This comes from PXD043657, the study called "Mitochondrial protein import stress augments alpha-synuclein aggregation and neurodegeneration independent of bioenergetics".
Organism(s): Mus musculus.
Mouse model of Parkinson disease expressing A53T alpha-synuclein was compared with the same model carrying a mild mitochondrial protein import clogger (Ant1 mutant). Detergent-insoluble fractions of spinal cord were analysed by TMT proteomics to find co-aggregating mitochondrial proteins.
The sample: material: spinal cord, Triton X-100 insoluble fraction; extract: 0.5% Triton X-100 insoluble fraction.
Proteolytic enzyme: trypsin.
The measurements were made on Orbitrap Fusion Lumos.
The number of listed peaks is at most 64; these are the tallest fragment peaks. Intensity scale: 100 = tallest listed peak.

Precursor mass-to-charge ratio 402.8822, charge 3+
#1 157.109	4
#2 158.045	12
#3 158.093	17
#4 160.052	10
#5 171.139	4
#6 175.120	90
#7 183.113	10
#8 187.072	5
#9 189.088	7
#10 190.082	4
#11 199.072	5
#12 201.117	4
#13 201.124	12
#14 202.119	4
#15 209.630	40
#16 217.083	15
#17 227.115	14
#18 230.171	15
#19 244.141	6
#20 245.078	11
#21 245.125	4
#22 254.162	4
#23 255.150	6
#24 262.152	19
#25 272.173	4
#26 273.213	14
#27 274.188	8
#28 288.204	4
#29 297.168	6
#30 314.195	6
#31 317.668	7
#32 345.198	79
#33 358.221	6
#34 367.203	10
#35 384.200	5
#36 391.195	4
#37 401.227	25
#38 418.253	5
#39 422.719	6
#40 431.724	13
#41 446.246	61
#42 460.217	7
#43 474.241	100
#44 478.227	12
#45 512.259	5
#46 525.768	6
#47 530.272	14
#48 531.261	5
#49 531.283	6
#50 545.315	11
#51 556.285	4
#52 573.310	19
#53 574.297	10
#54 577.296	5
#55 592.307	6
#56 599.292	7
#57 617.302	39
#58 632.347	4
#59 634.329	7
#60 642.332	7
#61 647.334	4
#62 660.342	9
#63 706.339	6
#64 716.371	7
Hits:
- [TMT6plex]-DEVSESRR | almost certain, 99%
Calculated mass: 1205.6203 Da
Precursor mass error: +3.7 ppm
Cleavages seen: 6 of 7
Organism: Mus musculus
Precursor neutral mass: 1205.625 Da
Residues the ladder does not order: S6-R7
Annotation: 474.24 -> b2 | 175.12 -> y1 | 345.20 -> b1 | 446.25 -> a2 | 209.63 -> y3²⁺ | 617.30 -> y5-NH3 | 401.23 -> y3-NH3 | 573.31 -> b3 | 158.09 -> y1-NH3 | 230.17 -> tag ion | 217.08 -> internal SE | 530.27 -> y4-NH3 | 431.72 -> y7²⁺ | 545.32 -> a3 | 367.20 -> y6²⁺ | 660.34 -> b4 | 716.37 -> y6-NH3 | 317.67 -> y5²⁺ | 642.33 -> b4-H2O | 189.09 -> internal SE-CO | 460.22 -> internal SESR | 634.33 -> y5 | 314.20 -> y2-NH3 | 244.14 -> internal SR | 422.72 -> y7-H2O²⁺ | 418.25 -> y3 | 199.07 -> internal SE-H2O | 157.11 -> y1-H2O | 632.35 -> a4 | 201.12 -> y3-NH3²⁺